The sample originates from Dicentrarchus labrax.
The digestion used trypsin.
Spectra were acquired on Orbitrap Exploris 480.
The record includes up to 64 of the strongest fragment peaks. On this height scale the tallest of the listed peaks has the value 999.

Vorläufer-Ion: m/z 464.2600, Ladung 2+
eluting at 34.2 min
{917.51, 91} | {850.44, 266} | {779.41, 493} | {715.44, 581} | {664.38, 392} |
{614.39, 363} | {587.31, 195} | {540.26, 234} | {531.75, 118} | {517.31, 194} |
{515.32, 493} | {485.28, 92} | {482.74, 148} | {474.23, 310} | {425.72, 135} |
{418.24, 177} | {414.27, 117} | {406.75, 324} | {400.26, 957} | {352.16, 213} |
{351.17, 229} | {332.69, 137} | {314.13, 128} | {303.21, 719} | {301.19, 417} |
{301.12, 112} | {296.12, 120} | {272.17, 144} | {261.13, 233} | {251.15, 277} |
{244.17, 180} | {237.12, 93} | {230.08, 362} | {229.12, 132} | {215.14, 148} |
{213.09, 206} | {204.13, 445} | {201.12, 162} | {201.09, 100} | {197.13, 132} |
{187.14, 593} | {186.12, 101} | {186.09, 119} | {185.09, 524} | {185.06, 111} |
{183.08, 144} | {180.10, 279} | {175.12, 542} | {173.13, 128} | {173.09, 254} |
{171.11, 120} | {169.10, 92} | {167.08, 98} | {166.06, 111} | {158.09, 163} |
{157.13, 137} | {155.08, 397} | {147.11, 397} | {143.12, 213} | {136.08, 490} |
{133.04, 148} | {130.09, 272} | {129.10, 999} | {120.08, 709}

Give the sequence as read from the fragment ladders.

Charge 2+ and m/z 464.2600 put the neutral mass of the precursor at 926.505 Da.

In the y series, reading runs from the C-terminus and begins at water plus a proton (19.018):
y1 147.11: +128.09 = K
y2 244.17: +97.06 = P
y3 301.19: +57.02 = G
y4 414.27: +113.08 = L/I
y5 515.32: +101.05 = T
y6 614.39: +99.07 = V
y7 715.44: +101.05 = T
Going from the last y ion to the whole peptide (MH+): 212.07 = possibly D + P (order not shown)

b series, N-terminal residue first, counted from a proton (1.007):
b2 213.09: +212.08 = possibly D + P (order not shown)
b3 314.13: +101.04 = T

The steps fix (212.08 Da)TVTLGPK, where a mass stands for residues that they leave open. I and L are not distinguished.

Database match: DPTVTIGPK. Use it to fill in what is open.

DP accounts for the 212.08 gap (calc. 212.080).
Whole peptide: calculated 926.507 Da, measured 926.505.

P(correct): 99%
Ions assigned: {"y1": 147.11, "y2": 244.17, "y3": 301.19, "y4": 414.27, "y5": 515.32, "y6": 614.39, "y7": 715.44, "y8^2": 406.75, "b2": 213.09, "b3": 314.13, "y1-18": 129.10, "y1-17": 130.09, "b3-18": 296.12, "a2": 185.09}